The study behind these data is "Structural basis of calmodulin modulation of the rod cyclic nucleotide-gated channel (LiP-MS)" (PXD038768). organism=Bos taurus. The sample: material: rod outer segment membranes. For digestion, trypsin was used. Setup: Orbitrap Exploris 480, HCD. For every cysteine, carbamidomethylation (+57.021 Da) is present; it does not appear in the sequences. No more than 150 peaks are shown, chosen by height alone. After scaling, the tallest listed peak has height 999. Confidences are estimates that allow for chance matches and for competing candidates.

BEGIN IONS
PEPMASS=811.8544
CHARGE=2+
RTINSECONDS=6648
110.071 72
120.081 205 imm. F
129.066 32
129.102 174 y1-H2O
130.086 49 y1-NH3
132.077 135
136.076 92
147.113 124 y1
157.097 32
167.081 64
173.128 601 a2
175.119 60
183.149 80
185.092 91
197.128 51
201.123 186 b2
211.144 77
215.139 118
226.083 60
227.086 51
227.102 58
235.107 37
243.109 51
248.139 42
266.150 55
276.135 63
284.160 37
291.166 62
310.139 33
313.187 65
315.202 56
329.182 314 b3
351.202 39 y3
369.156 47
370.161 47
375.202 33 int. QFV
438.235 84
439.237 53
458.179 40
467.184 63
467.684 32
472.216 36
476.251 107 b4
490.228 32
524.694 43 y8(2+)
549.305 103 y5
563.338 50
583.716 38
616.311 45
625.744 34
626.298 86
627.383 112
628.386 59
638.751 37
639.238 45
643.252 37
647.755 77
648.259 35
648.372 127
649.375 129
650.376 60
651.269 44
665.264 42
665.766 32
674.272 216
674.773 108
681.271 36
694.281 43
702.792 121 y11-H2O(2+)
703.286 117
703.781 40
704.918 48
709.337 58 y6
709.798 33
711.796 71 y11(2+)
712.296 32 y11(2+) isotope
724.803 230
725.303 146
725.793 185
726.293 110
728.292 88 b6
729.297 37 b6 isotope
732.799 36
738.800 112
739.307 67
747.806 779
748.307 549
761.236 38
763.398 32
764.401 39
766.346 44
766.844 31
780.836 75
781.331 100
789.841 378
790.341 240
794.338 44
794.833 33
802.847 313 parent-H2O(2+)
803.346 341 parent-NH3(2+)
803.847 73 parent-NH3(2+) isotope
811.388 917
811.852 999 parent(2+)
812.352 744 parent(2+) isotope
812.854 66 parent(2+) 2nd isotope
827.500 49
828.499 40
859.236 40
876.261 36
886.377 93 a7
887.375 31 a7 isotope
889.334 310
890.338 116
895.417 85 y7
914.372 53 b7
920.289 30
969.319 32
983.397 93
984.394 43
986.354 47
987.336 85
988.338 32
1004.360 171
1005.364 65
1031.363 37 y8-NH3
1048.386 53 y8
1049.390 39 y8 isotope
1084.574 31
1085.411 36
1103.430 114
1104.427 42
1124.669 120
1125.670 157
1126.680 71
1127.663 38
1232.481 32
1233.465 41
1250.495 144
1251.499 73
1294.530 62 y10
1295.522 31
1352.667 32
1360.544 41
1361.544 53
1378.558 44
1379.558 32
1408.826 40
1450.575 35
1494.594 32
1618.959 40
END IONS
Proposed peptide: SIQFVDWCPTGFK, carrying a calcium ion in place of two protons (+37.947 Da) at an undetermined site (prob. 0.90)